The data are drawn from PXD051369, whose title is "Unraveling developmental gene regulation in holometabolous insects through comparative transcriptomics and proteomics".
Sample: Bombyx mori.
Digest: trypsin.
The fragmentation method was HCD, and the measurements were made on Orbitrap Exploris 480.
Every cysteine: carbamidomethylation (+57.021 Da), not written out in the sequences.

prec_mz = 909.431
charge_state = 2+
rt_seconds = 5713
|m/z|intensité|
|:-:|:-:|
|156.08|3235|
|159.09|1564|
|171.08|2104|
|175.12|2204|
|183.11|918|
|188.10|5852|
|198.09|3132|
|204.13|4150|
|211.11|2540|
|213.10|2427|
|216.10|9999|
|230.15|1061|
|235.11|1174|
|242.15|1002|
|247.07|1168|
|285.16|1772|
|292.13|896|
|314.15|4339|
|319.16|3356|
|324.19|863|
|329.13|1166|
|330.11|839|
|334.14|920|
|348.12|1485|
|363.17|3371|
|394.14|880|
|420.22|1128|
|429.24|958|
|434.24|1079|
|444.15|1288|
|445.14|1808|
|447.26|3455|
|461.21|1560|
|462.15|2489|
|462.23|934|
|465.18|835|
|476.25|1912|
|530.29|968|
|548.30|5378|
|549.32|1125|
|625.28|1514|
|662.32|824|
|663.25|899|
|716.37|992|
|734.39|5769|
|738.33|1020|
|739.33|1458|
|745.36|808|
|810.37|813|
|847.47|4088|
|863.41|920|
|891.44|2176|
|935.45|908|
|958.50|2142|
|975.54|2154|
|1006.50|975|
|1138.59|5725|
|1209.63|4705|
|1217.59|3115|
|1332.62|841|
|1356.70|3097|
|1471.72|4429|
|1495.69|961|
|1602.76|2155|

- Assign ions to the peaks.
  - y2 +GK, 204.13
- y3 +D, 319.16
- y4 +K, 447.26
- y5 +T, 548.30
- y6 +W, 734.39
- y7 +L, 847.47
- y8 +Q, 975.54
- y9 +Y, 1138.59
- y10 +A, 1209.63
- y11 +F, 1356.70
- y12 +D, 1471.72
- y13 +M, 1602.76
- b2 +NT, 216.10
- y4-H2O, 429.24
- y5-H2O, 530.29
- y6-H2O, 716.37
- y8-NH3, 958.50
- b2-H2O, 198.09
- b3-H2O, 329.13
- b3-NH3, 330.11
- b4-NH3, 445.14
- b6-NH3, 663.25
- a2, 188.10
- int TK, 230.15
- int AY, 235.11
- int QL, 242.15
- int MD, 247.07
- int YQ, 292.13
- int DFA, 334.14
- int TMD, 348.12
- int AYQ, 363.17
- int MDF, 394.14
- int MDFA, 465.18
- int AYQL, 476.25
- imm W, 159.09

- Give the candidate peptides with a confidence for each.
  NTMDFAYQLWTKDGK
P(correct): 99%

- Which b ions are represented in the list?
  b2.

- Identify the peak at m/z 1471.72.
  The ion at m/z 1471.72 is y12, corresponding to the last 12 residues (DFAYQLWTKDGK), charge 1+.

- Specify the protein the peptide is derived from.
  Low molecular mass lipoprotein PBMHP-6 (P09334), residues 75 to 89; it is shared, with other genes numbering 2.